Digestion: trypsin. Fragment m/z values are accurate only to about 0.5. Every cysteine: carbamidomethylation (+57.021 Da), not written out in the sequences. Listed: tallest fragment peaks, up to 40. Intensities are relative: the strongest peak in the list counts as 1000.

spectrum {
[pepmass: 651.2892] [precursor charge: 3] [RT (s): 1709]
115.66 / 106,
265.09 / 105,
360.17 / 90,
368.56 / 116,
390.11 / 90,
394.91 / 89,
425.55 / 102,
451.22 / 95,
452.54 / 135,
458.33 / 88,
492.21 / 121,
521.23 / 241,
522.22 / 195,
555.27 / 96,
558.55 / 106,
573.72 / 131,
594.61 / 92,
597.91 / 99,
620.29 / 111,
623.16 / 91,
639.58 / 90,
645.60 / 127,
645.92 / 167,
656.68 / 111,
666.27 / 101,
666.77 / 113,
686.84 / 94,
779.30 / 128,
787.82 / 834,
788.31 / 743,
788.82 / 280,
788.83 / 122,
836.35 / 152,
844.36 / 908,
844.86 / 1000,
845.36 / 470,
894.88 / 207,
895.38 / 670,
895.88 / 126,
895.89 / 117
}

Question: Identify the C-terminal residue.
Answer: The residue is arginine (R).

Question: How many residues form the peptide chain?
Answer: Residue count: 16.

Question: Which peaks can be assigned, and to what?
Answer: 521.23 -> y(4), 620.29 -> y(5), 666.27 -> y(11)^2, 787.82 -> y(13)^2, 844.86 -> y(14)^2, 895.38 -> y(15)^2, 265.09 -> b(2), 492.21 -> b(4), 573.72 -> b(10)^2, 360.17 -> b(3)-18, 645.60 -> precursor-18^3

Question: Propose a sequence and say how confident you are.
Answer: YTINEDGHTDWVSCVR
Estimated confidence: 99%